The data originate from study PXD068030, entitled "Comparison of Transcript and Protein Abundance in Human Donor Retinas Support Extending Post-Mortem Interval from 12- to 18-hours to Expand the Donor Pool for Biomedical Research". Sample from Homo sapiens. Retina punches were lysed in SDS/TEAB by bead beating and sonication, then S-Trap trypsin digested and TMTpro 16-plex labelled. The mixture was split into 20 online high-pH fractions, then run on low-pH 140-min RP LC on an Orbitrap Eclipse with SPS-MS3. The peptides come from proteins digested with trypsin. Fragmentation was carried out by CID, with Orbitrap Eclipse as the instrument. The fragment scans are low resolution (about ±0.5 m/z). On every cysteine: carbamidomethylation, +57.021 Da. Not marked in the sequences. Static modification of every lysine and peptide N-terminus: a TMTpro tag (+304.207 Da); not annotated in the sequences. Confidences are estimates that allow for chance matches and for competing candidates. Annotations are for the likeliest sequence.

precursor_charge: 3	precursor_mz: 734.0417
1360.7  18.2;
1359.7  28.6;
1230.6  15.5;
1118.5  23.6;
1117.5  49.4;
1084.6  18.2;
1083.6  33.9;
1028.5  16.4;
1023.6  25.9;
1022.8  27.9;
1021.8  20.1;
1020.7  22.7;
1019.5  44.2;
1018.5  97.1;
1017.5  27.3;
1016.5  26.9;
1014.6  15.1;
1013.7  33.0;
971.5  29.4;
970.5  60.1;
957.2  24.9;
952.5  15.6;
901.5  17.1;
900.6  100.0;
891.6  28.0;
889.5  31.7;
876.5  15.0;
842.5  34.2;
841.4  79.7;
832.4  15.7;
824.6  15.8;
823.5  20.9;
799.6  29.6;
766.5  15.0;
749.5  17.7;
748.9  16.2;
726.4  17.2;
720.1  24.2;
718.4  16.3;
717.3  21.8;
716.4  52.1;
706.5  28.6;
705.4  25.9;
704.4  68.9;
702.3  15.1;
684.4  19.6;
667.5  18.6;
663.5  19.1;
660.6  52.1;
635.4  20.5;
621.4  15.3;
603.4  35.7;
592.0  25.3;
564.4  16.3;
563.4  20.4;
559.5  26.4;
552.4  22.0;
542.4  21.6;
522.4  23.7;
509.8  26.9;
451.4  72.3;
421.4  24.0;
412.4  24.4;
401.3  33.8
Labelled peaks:
401.3  y3
603.4  y5
704.4  y6
841.4  y7
421.4  y7^2
970.5  y8
1083.6  y9
542.4  y9^2
592.0  y10^2
563.4  b2
726.4  b3
889.5  b4
1018.5  b5
1117.5  b6
1230.6  b7
1359.7  b8
748.9  b9^2
799.6  b10^2
900.6  b12^2
957.2  b13^2
1013.7  b14^2
952.5  y8-18
891.6  b12-18^2
705.4  y6 M+1
842.5  y7 M+1
971.5  y8 M+1
1019.5  b5 M+1
1084.6  y9 M+1
1118.5  b6 M+1
1360.7  b8 M+1
Possible sequences:
1) EEYYEVLEHTSDILR - very high, 99%
Modifications: only the fixed ones | Calculated monoisotopic mass: 2199.1020 Da | Precursor error: +0.6 ppm | Bond coverage: 12 of 14 | Protein's organism: Homo sapiens | Measured neutral mass: 2199.103 Da | Residues whose order the peaks leave open: E1-E2, S11-D12